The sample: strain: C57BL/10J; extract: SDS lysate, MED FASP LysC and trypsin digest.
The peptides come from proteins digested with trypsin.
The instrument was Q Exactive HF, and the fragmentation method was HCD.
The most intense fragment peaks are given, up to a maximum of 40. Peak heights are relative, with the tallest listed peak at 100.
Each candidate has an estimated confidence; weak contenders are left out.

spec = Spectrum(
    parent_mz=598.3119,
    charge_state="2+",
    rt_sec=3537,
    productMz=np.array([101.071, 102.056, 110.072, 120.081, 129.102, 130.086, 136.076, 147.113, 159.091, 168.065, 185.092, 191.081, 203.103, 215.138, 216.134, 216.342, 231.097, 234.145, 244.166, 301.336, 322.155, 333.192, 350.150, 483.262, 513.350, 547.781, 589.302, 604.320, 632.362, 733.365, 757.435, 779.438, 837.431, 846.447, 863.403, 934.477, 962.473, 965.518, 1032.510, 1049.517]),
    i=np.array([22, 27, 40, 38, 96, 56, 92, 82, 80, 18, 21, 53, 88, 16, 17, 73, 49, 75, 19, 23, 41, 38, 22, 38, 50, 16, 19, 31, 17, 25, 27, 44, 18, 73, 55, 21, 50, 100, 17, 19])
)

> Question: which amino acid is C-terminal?
Lysine (K)

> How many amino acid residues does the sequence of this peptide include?
Peptide length = 9 residues.

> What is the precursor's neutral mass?
From (m/z − 1.00728) × 2 we get 1194.609 Da.

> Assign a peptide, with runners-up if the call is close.
- TEWFRLESK | very high

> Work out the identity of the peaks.
imm(E) at 102.056; imm(F) at 120.081; y1-H2O at 129.102; y1-NH3 at 130.086; y1 at 147.113; imm(W) at 159.091; a2 at 203.103; y2-H2O at 216.134; b2 at 231.097; y2 at 234.145; y7++ at 483.262; y8++ at 547.781; parent-H2O++ at 589.302; y6 at 779.438; a7 at 934.477; b7 at 962.473; y7 at 965.518

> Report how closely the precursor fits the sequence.
Compared with the calculated m/z (598.3089), the error amounts to +5.0 ppm.

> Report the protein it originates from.
Rab11 family-interacting protein 2 (Rab11fip2, G3XA57), residues 117 to 125.